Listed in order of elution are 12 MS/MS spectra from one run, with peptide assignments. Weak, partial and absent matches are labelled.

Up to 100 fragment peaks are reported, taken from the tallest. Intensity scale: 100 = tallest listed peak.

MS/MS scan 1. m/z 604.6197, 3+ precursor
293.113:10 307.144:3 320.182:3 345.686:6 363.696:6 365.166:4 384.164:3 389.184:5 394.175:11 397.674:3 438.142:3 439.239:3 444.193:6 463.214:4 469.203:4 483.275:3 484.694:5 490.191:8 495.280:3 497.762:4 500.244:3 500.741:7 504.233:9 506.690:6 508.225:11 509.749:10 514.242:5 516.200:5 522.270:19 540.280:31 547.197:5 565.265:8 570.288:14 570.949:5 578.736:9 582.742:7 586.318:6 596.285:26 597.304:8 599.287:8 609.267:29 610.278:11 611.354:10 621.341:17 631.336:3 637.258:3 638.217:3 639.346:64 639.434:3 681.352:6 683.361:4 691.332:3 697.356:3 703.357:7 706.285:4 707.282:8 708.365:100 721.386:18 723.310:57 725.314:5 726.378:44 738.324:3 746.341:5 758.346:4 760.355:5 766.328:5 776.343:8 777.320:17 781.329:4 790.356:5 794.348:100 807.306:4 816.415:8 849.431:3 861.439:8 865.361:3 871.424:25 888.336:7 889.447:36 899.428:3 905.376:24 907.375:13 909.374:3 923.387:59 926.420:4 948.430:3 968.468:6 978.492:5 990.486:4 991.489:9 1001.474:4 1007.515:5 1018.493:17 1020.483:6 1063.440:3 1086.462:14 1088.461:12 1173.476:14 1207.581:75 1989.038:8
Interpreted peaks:
y2 +C[Carbamidomethyl]K: 307.144
y3 +S: 394.175
y4 +N: 508.225
y5 +T: 609.267
y6 +N: 723.310
y7 +A: 794.348
y7 2+: 397.674
y8 +E: 923.387
y9 +Y: 1086.462
y10 +S: 1173.476
y14 2+: 781.329
b5: 540.280
b6 +V: 639.346
b6 2+: 320.182
b7 +S: 726.378
b7 2+: 363.696
b8 +Y: 889.447
b9 +E: 1018.493
b9 2+: 509.749
y6-NH3: 706.285
y7-H2O: 776.343
y7-NH3: 777.320
y8-H2O: 905.376
y10-NH3 2+: 578.736
b5-H2O: 522.270
b6-H2O: 621.341
b7-H2O: 708.365
b8-H2O: 871.424
b9-H2O 2+: 500.741
a6: 611.354
a9: 990.486
internal YE: 293.113
Call: HLTSTVSYEANTNSC[Carbamidomethyl]K, strong
Monoisotopic mass: 1810.8156 Da
Residues whose order the peaks leave open: H1-L2, T3-T5, C15-K16

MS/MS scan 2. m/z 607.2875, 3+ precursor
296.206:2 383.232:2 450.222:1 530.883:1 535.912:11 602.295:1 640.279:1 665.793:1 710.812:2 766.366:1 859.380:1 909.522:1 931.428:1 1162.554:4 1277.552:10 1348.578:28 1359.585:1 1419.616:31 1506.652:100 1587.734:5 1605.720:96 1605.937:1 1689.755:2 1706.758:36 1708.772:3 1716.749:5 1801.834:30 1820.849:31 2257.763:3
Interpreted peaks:
y4: 450.222
y12: 1277.552
y13 +A: 1348.578
y14 +A: 1419.616
y15 +S: 1506.652
y16 +V: 1605.720
y16 3+: 535.912
y17 +T: 1706.758
y13-H2O 2+: 665.793
y16-H2O: 1587.734
y17-NH3: 1689.755
b4-H2O: 383.232
Call: LTVSAADGSTHAC[Carbamidomethyl]VSDTK, strong
Monoisotopic mass: 1818.8418 Da
Residues whose order the peaks leave open: D7-V14, S15-K18

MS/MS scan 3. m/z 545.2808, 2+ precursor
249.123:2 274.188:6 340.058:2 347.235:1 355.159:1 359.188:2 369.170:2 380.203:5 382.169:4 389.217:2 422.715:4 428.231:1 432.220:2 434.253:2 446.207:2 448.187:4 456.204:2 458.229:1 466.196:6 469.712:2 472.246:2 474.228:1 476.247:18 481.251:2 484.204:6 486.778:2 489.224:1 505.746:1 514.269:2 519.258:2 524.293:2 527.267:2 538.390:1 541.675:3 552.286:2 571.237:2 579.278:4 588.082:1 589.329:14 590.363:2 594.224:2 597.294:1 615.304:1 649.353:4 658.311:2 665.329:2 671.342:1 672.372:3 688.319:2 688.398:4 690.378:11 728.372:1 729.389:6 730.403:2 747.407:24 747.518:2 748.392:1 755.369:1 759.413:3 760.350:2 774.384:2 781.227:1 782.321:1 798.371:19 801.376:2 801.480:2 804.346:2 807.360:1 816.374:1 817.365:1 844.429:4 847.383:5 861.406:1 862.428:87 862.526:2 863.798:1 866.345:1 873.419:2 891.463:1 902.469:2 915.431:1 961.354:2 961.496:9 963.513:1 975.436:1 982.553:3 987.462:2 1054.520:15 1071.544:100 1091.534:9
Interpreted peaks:
y2 +VR: 274.188
y3 +D: 389.217
y4 +S: 476.247
y5 +L: 589.329
y6 +T: 690.378
y7 +G: 747.407
y8 +N[Deamidated]: 862.428
y9 +V: 961.496
y9 2+: 481.251
b8: 816.374
y6-H2O: 672.372
y7-H2O: 729.389
y8-H2O 2+: 422.715
y9-H2O 2+: 472.246
b4-H2O: 382.169
b5-NH3: 484.204
b6-NH3: 597.294
b8-H2O: 798.371
Call: QVN[Deamidated]GTLSDVR, very strong
Monoisotopic mass: 1088.5462 Da
Residues whose order the peaks leave open: V9-R10

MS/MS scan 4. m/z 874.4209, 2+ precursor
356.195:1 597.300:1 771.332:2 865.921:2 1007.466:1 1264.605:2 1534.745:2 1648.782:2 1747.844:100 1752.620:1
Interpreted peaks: none
Call: no peptide assigned

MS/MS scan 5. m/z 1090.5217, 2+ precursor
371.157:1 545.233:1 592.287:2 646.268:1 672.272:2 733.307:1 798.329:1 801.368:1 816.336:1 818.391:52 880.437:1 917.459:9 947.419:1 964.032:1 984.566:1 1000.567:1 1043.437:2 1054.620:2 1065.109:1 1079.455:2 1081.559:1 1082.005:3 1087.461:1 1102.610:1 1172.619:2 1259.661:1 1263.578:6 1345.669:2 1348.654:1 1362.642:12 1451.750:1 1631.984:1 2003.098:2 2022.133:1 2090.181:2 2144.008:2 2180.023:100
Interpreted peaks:
y5: 592.287
y7 +PQ[Deamidated]: 818.391
y8 +V: 917.459
y11 +AAL: 1172.619
y12 +S: 1259.661
b7: 646.268
b8 +S: 733.307
b12: 1079.455
b14 +AL: 1263.578
b15 +V: 1362.642
y7-NH3: 801.368
b4-H2O: 371.157
b9-H2O: 816.336
prec-NH3 2+: 1082.005
prec: 2180.023
Call: ESTAAEGSTSSAALVPQ[Deamidated]TTENK, weak; else ESTAAEGSTSSAALVPQTTEN[Deamidated]K, very weak
Localization is not certain.

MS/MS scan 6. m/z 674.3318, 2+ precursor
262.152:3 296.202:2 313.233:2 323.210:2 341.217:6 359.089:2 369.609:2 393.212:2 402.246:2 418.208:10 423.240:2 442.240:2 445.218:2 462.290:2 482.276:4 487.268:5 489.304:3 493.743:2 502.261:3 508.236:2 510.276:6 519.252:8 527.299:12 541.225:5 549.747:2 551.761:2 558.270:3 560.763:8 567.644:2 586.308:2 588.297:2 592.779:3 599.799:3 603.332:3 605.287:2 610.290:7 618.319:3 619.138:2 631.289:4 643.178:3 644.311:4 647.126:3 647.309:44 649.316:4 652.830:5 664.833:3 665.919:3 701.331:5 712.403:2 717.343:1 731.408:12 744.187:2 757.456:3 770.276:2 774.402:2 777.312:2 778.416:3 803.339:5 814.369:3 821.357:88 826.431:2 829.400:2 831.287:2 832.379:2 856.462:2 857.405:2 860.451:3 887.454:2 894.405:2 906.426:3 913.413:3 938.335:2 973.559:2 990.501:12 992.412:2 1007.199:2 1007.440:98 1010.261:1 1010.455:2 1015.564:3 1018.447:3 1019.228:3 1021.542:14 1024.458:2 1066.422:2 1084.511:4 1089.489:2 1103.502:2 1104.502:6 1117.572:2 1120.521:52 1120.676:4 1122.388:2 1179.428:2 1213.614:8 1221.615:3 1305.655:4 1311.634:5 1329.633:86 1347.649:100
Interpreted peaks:
y4: 418.208
y5 +T: 519.252
y6 +Q: 647.309
y7 +C[Propionamide]: 821.357
y8 +W: 1007.440
y9 +L: 1120.521
y9 2+: 560.763
y10 2+ +V: 610.290
b3 +QVL: 341.217
b4 +W: 527.299
b6 +C[Propionamide]Q: 829.400
y7-H2O: 803.339
y9-NH3: 1103.502
y9-H2O 2+: 551.761
b3-H2O: 323.210
b4-NH3: 510.276
b7-NH3: 913.413
prec: 1347.649
Call: QVLWC[Propionamide]QTEGGR, strong
Monoisotopic mass: 1346.6401 Da
Residues whose order the peaks leave open: E8-R11

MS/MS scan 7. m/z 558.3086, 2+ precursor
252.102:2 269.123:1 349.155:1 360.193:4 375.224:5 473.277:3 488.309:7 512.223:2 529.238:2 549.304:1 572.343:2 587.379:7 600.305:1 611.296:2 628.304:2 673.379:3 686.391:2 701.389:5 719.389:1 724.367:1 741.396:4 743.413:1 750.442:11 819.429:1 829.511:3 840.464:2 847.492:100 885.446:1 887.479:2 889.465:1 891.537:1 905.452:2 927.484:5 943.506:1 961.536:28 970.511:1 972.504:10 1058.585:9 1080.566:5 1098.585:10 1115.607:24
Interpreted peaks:
y3 +VEK: 375.224
y4 +I: 488.309
y5 +V: 587.379
y6 +Y: 750.442
y7 +P: 847.492
y8 +N: 961.536
y9 +P: 1058.585
b3 +GPN: 269.123
b5 +PY: 529.238
b6 +V: 628.304
b7 +I: 741.396
b8 +V: 840.464
b3-NH3: 252.102
b4-NH3: 349.155
b5-NH3: 512.223
b7-NH3: 724.367
prec-H2O 2+: 549.304
prec: 1115.607
internal PYV: 360.193
internal PYVI: 473.277
internal PYVIV: 572.343
internal PYVIVE: 701.389
Call: GPNPYVIVEK, very strong
Monoisotopic mass: 1114.6023 Da
Residues whose order the peaks leave open: E9-K10

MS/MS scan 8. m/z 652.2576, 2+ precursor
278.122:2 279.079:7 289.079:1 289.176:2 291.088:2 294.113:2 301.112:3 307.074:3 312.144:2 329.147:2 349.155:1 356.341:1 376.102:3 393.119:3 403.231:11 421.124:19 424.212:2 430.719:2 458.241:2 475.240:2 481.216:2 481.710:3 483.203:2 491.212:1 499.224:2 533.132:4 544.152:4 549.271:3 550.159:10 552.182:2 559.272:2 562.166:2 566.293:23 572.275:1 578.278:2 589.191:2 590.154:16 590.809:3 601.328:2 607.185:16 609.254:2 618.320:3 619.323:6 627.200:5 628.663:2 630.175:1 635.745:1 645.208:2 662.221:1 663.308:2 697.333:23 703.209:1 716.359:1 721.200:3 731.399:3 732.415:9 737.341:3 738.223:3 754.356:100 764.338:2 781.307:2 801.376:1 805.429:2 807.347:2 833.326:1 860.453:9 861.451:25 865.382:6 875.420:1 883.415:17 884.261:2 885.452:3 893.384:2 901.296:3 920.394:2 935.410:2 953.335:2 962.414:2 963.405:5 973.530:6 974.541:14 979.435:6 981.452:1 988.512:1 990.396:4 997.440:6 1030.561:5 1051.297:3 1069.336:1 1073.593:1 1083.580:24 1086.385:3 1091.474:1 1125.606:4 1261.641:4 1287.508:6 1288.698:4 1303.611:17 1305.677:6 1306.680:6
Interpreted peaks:
y4: 403.231
y5 +Y: 566.293
y6 +M: 697.333
y7 +G: 754.356
y9 +NE: 997.440
y9 2+: 499.224
b2 +C[Pyro-carbamidomethyl]Y: 307.074
b3 +N: 421.124
b4 +E: 550.159
b5 +G: 607.185
b6 +M: 738.223
b7 +Y: 901.296
b9 +NA: 1086.385
y5-NH3: 549.271
y7-NH3: 737.341
y8-H2O: 865.382
y9-H2O: 979.435
b4-NH3: 533.132
b5-NH3: 590.154
b6-NH3: 721.200
b7-NH3: 884.261
b9-NH3: 1069.336
a2: 279.079
a3: 393.119
internal NEG: 301.112
Call: C[Pyro-carbamidomethyl]YNEGMYNAAK, moderate

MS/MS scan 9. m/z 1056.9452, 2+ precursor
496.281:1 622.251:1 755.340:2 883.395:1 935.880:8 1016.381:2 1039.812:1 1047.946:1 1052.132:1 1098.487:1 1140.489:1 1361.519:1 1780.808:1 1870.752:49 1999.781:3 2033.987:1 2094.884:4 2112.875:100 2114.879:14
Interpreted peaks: none
Call: unknown

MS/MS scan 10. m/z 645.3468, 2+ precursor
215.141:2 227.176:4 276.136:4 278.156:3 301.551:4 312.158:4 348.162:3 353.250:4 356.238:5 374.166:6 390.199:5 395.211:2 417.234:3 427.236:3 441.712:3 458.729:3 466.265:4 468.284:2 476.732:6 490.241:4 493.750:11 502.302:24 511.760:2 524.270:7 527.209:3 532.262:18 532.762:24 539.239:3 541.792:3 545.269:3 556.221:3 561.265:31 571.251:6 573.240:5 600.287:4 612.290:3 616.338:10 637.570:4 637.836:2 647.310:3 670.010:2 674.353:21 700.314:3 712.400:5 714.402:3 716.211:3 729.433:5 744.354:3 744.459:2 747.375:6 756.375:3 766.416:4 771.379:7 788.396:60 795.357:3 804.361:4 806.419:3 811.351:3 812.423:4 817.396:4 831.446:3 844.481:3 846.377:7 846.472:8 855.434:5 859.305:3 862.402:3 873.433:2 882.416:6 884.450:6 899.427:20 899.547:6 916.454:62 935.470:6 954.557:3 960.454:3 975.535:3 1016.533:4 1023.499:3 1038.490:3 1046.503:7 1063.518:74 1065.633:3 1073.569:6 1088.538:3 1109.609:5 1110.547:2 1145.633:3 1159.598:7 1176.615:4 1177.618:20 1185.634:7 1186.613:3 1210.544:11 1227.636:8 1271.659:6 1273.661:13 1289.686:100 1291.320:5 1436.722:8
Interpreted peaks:
y5: 561.265
y6 +I: 674.353
y7 +N: 788.396
y8 +Q: 916.454
y8 2+: 458.729
y9 +F: 1063.518
y9 2+: 532.262
y10 +L: 1176.615
b2 +LL: 227.176
b4 +FQ: 502.302
b5 +N: 616.338
b6 +I: 729.433
y8-NH3: 899.427
y9-NH3: 1046.503
b3-H2O: 356.238
b6-NH3: 712.400
prec: 1289.686
internal FQ: 276.136
y9 2+ M+1: 532.762
Call: LLFQNINN[Deamidated]NAK, weak; else LLFQNIN[Deamidated]NNAK, very weak; else LLFQNINNN[Deamidated]AK, very weak
Localization is not certain.

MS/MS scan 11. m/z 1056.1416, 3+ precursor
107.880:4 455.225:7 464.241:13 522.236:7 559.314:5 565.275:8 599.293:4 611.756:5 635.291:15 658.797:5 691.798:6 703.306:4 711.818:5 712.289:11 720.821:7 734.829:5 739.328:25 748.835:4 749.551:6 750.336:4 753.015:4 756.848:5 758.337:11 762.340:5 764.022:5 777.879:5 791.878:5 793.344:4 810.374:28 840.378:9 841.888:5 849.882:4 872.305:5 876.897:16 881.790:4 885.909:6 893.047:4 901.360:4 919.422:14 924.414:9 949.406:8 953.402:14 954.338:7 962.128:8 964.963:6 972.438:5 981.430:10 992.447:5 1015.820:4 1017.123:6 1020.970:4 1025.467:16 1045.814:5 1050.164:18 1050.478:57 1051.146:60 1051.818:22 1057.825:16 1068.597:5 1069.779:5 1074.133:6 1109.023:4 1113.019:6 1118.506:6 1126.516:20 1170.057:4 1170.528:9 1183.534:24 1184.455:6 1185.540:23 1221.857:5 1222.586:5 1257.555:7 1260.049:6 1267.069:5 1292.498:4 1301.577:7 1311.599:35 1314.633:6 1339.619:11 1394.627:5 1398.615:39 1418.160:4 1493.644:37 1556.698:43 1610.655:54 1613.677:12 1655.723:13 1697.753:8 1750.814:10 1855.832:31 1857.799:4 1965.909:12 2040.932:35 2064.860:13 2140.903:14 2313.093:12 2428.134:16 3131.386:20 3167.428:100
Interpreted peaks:
y4: 464.241
y5 +T: 565.275
y6 +C[Propionamide]: 739.328
y7 +A: 810.374
y8 +N: 924.414
y9 +T: 1025.467
y10 +T: 1126.516
y11 +G: 1183.534
y12 +Q: 1311.599
y13 +S: 1398.615
y15 +SA: 1556.698
y16 +V: 1655.723
b6: 635.291
b9 +C[Carbamidomethyl]GT: 953.402
b17: 1697.753
b19 +AS: 1855.832
b21 +QG: 2040.932
b25: 2428.134
y7-NH3: 793.344
y25-H2O 2+: 1257.555
b15-H2O: 1493.644
b18-H2O: 1750.814
b20-H2O: 1965.909
prec-H2O 3+: 1050.164
prec-NH3 3+: 1050.478
Call: TYADALC[Carbamidomethyl]GTGETVTAVSASQGTTNAC[Propionamide]TTDTK, weak

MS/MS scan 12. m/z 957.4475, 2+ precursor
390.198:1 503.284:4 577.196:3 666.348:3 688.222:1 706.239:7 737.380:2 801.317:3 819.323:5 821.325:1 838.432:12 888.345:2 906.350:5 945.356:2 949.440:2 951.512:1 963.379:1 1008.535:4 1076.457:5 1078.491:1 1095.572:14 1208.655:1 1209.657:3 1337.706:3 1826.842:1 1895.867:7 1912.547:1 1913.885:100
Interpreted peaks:
y4: 390.198
y5 +L: 503.284
y6 +Y: 666.348
y7 +A: 737.380
y8 +T: 838.432
y9 +I: 951.512
y10 +G: 1008.535
y11 +S: 1095.572
y12 +L: 1208.655
y13 +E: 1337.706
y17: 1826.842
b5: 577.196
b6 +E: 706.239
b7 +L: 819.323
b8 +S: 906.350
b9 +G: 963.379
b10 +I: 1076.457
b6-H2O: 688.222
b7-H2O: 801.317
b8-H2O: 888.345
b9-H2O: 945.356
prec: 1913.885
Call: SC[Propionamide]ADEELSGITAYLADGK, moderate

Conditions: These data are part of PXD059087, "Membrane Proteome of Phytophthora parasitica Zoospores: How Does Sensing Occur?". The biological material was derived from Phytophthora nicotianae. Experimental condition: material: zoospore cell body membrane fraction; time: zoospore stage; medium: V8 liquid medium, then 2% water agar for 7 days, zoospores released in water; extract: membrane-enriched (Mem-PER), SDS-PAGE gel band in-gel tryptic digest. For digestion, trypsin was used. The peptides were measured on timsTOF Pro.